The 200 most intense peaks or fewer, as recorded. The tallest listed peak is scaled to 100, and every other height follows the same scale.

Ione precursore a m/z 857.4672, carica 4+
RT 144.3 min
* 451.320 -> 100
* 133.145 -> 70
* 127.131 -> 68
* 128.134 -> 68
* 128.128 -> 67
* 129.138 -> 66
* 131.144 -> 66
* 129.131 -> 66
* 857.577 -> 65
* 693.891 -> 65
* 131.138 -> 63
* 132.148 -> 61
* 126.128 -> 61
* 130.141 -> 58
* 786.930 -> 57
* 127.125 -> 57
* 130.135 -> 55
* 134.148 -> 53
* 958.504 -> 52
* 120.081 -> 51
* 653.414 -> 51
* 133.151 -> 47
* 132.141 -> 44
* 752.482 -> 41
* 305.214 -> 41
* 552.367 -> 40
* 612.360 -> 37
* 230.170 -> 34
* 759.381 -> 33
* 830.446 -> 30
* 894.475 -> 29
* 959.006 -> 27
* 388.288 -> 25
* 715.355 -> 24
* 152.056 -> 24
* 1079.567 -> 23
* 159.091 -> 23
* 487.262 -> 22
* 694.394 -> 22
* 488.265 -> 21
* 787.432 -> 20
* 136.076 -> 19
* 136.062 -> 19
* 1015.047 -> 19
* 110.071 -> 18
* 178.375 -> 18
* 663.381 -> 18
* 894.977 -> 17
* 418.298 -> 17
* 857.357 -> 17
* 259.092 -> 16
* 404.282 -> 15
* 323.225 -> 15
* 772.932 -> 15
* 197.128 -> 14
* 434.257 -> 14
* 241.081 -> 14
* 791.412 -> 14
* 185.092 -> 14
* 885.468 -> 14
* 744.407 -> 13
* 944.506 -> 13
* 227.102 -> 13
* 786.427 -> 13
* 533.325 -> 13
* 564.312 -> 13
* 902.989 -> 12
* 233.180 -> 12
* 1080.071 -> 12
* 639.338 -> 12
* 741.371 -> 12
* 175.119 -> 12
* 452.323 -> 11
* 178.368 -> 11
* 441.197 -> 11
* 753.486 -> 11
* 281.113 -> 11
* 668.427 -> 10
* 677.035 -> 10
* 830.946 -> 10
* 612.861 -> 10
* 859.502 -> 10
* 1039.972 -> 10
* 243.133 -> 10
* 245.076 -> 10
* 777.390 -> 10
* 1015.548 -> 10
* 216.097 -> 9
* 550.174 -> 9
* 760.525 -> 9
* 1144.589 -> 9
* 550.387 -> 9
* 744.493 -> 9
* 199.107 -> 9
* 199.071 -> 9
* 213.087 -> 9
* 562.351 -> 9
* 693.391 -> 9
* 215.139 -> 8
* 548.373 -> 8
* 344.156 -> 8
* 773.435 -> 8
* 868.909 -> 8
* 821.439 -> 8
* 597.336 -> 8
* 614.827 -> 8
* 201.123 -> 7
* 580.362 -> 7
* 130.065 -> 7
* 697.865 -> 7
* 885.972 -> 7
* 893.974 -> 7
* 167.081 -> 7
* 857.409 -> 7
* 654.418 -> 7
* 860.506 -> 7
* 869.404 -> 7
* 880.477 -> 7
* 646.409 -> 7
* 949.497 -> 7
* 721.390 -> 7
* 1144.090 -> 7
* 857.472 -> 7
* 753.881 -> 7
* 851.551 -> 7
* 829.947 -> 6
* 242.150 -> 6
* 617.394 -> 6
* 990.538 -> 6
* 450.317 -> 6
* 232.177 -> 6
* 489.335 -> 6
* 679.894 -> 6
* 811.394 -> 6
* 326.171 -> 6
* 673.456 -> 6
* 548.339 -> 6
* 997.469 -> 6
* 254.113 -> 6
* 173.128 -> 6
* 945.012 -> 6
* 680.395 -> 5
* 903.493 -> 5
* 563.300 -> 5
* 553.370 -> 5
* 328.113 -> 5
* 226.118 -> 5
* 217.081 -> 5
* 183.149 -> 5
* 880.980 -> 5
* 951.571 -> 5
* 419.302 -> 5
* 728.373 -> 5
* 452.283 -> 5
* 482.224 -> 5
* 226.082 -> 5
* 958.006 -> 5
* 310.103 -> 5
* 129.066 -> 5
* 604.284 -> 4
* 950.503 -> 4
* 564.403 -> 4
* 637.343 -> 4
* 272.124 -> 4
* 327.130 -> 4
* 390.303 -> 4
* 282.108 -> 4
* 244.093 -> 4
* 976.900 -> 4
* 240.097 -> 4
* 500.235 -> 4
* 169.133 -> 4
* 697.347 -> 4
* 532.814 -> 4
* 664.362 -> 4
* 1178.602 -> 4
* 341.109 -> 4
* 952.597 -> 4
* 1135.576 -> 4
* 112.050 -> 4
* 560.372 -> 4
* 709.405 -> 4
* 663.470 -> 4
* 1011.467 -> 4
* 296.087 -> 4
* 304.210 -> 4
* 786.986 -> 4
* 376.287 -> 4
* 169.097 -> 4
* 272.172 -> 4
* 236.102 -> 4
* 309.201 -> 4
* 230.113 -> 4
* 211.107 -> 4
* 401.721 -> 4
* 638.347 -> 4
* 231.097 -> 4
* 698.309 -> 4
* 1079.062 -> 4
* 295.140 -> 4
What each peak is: 126.128 reporter, 127.125 reporter, 127.131 reporter, 128.128 reporter, 128.134 reporter, 129.131 reporter, 129.138 reporter, 130.135 reporter, 130.141 reporter, 131.138 reporter, 131.144 reporter, 132.141 reporter, 132.148 reporter, 133.145 reporter, 133.151 reporter, 134.148 reporter, 136.076 immonium Y, 159.091 immonium W, 173.128 internal TV-CO, 199.071 internal ES-H2O, 201.123 internal TV, 215.139 internal EL-CO, 216.097 internal SQ, 217.081 internal ES, 231.097 internal EE-CO, 241.081 internal EE-H2O, 242.150 internal QI, 243.133 internal EL, 259.092 internal EE, 305.214 tag ion, 344.156 internal SQQ, 434.257 b1, 451.320 y1, 452.323 y1 isotope, 500.235 internal QIEE, 548.339 internal DK[+304.2071], 552.367 y2, 553.370 y2 isotope, 563.300 b2, 612.360 b5 2+, 612.861 b5 2+ isotope, 653.414 y3, 654.418 y3 isotope, 693.891 b6 2+, 694.394 b6 2+ isotope, 752.482 y4, 753.486 y4 isotope, 786.930 b7 2+, 787.432 b7 2+ isotope, 791.412 b4, 821.439 b8-H2O 2+, 830.446 b8 2+, 830.946 b8 2+ isotope, 851.551 y5, 885.468 b9-H2O 2+, 885.972 b9-H2O 2+ isotope, 894.475 b9 2+, 894.977 b9 2+ isotope, 949.497 b10-H2O 2+, 952.597 y6, 958.504 b10 2+, 959.006 b10 2+ isotope, 1015.047 b11 2+, 1015.548 b11 2+ isotope, 1079.567 b12 2+, 1080.071 b12 2+ isotope, 1135.576 b13-NH3 2+, 1144.090 b13 2+, 1144.589 b13 2+ isotope, 1178.602 b14-H2O 2+
Best candidate: [+304.2071]-EELDK[+304.2071]YWSQQIEESTTVVTTK[+304.2071] [secure]
Modifications: a TMTpro tag on the N-terminus, a TMTpro tag on K5 and a TMTpro tag on K21; Calculated mass: 3425.8388 Da; Error: +0.3 ppm; Share of listed intensity explained: 62%; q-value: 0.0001; Taxon: Mus musculus; Residues whose order the peaks leave open: L3-D4, S14-T15

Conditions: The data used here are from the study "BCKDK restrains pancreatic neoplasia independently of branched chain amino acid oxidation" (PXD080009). The biological material was derived from Mus musculus. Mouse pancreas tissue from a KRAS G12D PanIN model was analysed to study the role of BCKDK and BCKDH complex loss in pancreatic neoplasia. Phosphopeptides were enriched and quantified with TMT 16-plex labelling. Conditions of this sample: material: pancreas tissue; extract: phosphopeptide enrichment (Fe-NTA). The protease used was trypsin. Instrument: Orbitrap Fusion Lumos (fragmentation by HCD).